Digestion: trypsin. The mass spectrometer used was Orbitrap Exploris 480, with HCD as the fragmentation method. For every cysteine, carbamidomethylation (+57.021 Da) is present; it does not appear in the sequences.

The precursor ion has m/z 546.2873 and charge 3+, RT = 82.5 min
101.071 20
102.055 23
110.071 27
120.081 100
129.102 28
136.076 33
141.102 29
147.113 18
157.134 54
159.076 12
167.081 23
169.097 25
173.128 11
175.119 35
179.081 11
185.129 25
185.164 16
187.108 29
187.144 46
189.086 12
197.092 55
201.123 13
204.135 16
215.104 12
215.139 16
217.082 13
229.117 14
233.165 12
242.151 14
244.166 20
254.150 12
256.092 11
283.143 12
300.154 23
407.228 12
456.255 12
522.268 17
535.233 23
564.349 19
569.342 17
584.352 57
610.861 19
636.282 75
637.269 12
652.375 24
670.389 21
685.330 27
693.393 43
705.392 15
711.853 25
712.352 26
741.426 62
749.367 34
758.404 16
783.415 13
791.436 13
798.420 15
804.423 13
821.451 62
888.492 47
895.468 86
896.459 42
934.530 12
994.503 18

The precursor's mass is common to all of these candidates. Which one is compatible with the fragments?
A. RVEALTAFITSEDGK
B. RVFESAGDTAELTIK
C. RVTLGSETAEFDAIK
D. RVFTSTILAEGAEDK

Candidate A. Matching the b and y ions to the spectrum gives 10 for A, 1 for B, 1 for C and 1 for D.

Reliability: almost certain, 99%
Marked peaks: 102.055: E immonium, 120.081: b_2-NH3++, 129.102: y_1-H2O, 147.113: y_1, 187.108: y_2-NH3, 204.135: y_2, 300.154: VEA internal, 456.255: b_4, 535.233: y_5, 569.342: b_5, 636.282: y_6, 652.375: b_6-H2O, 670.389: b_6, 741.426: b_7, 749.367: y_7, 888.492: b_8
Further peaks fit a co-eluting peptide: ASIQEYILR, 2+, precursor 546.81. Ions: 159.076: b_2, 175.119: y_1, 564.349: y_4, 693.393: y_5, 821.451: y_6, 934.530: y_7